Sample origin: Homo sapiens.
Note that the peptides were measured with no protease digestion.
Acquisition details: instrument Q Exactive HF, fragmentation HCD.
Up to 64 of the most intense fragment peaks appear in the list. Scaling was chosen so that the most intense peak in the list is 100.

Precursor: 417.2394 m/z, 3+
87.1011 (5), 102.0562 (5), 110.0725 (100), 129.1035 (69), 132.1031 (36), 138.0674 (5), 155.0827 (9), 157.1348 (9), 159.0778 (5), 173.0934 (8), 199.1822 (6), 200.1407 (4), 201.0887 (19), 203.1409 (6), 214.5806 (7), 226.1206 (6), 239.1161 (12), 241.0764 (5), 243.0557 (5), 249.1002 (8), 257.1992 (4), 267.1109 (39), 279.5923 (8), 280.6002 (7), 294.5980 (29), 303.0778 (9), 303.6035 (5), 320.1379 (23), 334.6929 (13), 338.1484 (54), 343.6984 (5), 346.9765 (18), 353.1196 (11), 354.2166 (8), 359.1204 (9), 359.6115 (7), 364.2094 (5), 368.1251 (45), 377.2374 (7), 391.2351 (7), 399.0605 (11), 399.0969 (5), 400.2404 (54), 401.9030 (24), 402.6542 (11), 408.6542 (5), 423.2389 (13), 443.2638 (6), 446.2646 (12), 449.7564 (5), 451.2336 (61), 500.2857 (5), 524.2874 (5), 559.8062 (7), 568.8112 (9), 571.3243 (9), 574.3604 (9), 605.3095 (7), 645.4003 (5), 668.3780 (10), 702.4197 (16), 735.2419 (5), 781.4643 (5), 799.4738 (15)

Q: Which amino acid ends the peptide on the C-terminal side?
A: The residue is leucine or isoleucine (L/I).

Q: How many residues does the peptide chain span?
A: A total of 12 residues.

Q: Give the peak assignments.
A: 132.1031 (y_1) | 203.1409 (y_2) | 446.2646 (y_4) | 574.3604 (y_5) | 645.4003 (y_6) | 702.4197 (y_7) | 799.4738 (y_8) | 400.2404 (y_8^2+) | 267.1109 (b_2) | 338.1484 (b_3) | 451.2336 (b_4) | 226.1206 (b_4^2+) | 605.3095 (b_6) | 524.2874 (b_10^2+) | 559.8062 (b_11^2+) | 781.4643 (y_8-H2O) | 391.2351 (y_8-H2O^2+) | 249.1002 (b_2-H2O) | 320.1379 (b_3-H2O) | 239.1161 (a_2) | 423.2389 (a_4) | 155.0827 (PG internal) | 173.0934 (EA-CO internal) | 200.1407 (AK internal) | 201.0887 (EA internal) | 257.1992 (KK internal) | 354.2166 (PGAK internal) | 443.2638 (AKKD internal) | 102.0562 (immonium E) | 110.0725 (immonium H)

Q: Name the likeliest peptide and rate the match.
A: HEALPGAKKDAL [almost certain]

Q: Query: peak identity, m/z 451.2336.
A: mz=451.2336; ion=b_4; description=the first 4 residues (HEAL), charge 1+

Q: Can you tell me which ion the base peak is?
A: Ion: immonium H. m/z: 110.0725. Corresponds to the immonium ion of histidine.

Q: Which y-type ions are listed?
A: y1, y2, y4, y5, y6, y7 and y8.